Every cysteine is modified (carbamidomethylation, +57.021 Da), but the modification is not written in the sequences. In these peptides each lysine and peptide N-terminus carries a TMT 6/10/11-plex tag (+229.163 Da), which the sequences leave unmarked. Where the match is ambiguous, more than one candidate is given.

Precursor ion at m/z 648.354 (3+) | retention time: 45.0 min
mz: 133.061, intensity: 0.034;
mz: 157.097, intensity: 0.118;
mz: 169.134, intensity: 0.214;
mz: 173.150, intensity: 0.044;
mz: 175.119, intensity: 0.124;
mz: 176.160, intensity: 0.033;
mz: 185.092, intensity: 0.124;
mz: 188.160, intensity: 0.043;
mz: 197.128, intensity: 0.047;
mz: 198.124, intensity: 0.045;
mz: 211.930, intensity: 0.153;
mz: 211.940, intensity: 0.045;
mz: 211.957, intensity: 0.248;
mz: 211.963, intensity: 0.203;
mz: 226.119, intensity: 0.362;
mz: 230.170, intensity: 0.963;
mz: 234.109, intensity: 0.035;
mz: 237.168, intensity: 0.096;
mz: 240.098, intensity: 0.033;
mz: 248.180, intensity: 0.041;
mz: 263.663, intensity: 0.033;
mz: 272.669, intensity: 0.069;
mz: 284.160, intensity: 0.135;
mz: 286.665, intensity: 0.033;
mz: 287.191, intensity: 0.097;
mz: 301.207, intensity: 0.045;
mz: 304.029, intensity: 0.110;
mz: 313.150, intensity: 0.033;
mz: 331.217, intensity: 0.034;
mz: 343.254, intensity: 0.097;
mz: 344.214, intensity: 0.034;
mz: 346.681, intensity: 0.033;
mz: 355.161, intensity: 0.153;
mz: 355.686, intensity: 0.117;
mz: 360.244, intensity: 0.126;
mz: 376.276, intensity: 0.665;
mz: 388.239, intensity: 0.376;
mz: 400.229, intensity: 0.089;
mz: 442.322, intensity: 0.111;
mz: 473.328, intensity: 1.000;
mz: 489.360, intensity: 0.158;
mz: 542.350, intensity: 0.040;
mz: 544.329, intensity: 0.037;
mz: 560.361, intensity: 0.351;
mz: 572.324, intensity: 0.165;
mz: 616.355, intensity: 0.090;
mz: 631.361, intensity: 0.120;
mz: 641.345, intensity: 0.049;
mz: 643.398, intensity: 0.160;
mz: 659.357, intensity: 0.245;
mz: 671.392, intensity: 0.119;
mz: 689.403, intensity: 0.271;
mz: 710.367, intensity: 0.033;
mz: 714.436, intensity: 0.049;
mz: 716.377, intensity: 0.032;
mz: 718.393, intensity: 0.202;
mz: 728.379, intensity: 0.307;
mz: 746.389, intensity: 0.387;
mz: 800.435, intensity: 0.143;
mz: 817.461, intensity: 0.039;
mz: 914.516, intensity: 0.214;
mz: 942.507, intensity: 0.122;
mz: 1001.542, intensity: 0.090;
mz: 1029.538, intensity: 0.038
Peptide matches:
- GTPSSSPVSPQESPK - confident, 99%
Molecular formula: C78[13C]8H141N19[15N]2O29; Intensity explained: 77%; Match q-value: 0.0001; Protein: Sorbin and SH3 domain-containing protein 1 (Sorbs1, Q62417); Residues the ladder does not order: P3-S4, P7-V8
Peak identities:
mz: 133.061, intensity: 0.034, ann: ?;
mz: 157.097, intensity: 0.118, ann: PS-CO internal;
mz: 169.134, intensity: 0.214, ann: PV-CO internal;
mz: 173.150, intensity: 0.044, ann: ?;
mz: 175.119, intensity: 0.124, ann: ?;
mz: 176.160, intensity: 0.033, ann: ?;
mz: 185.092, intensity: 0.124, ann: PS internal;
mz: 188.160, intensity: 0.043, ann: ?;
mz: 197.128, intensity: 0.047, ann: PV internal;
mz: 198.124, intensity: 0.045, ann: PQ-CO internal;
mz: 211.930, intensity: 0.153, ann: ?;
mz: 211.940, intensity: 0.045, ann: ?;
mz: 211.957, intensity: 0.248, ann: ?;
mz: 211.963, intensity: 0.203, ann: ?;
mz: 226.119, intensity: 0.362, ann: PQ internal;
mz: 230.170, intensity: 0.963, ann: cleaved tag;
mz: 234.109, intensity: 0.035, ann: ?;
mz: 237.168, intensity: 0.096, ann: y2²⁺;
mz: 240.098, intensity: 0.033, ann: ?;
mz: 248.180, intensity: 0.041, ann: ?;
mz: 263.663, intensity: 0.033, ann: ?;
mz: 272.669, intensity: 0.069, ann: ?;
mz: 284.160, intensity: 0.135, ann: SPV internal;
mz: 286.665, intensity: 0.033, ann: ?;
mz: 287.191, intensity: 0.097, ann: b1;
mz: 301.207, intensity: 0.045, ann: ?;
mz: 304.029, intensity: 0.110, ann: ?;
mz: 313.150, intensity: 0.033, ann: SPQ internal;
mz: 331.217, intensity: 0.034, ann: ?;
mz: 343.254, intensity: 0.097, ann: ?;
mz: 344.214, intensity: 0.034, ann: ?;
mz: 346.681, intensity: 0.033, ann: ?;
mz: 355.161, intensity: 0.153, ann: PQE internal;
mz: 355.686, intensity: 0.117, ann: ?;
mz: 360.244, intensity: 0.126, ann: a2;
mz: 376.276, intensity: 0.665, ann: y1;
mz: 388.239, intensity: 0.376, ann: b2;
mz: 400.229, intensity: 0.089, ann: y5-H2O²⁺;
mz: 442.322, intensity: 0.111, ann: ?;
mz: 473.328, intensity: 1.000, ann: y2;
mz: 489.360, intensity: 0.158, ann: ?;
mz: 542.350, intensity: 0.040, ann: y3-H2O;
mz: 544.329, intensity: 0.037, ann: a4;
mz: 560.361, intensity: 0.351, ann: y3;
mz: 572.324, intensity: 0.165, ann: b4;
mz: 616.355, intensity: 0.090, ann: ?;
mz: 631.361, intensity: 0.120, ann: a5;
mz: 641.345, intensity: 0.049, ann: b5-H2O;
mz: 643.398, intensity: 0.160, ann: ?;
mz: 659.357, intensity: 0.245, ann: b5;
mz: 671.392, intensity: 0.119, ann: y4-H2O;
mz: 689.403, intensity: 0.271, ann: y4;
mz: 710.367, intensity: 0.033, ann: ?;
mz: 714.436, intensity: 0.049, ann: ?;
mz: 716.377, intensity: 0.032, ann: ?;
mz: 718.393, intensity: 0.202, ann: a6;
mz: 728.379, intensity: 0.307, ann: b6-H2O;
mz: 746.389, intensity: 0.387, ann: b6;
mz: 800.435, intensity: 0.143, ann: y5-NH3;
mz: 817.461, intensity: 0.039, ann: y5;
mz: 914.516, intensity: 0.214, ann: y6;
mz: 942.507, intensity: 0.122, ann: b8;
mz: 1001.542, intensity: 0.090, ann: y7;
mz: 1029.538, intensity: 0.038, ann: b9

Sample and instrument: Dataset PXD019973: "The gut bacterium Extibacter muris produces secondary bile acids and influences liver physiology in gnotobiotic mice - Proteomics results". The biological material was derived from Mus musculus. Recorded for this sample: material: liver. Digestion of the proteins employed trypsin. The spectra were recorded on Q Exactive HF.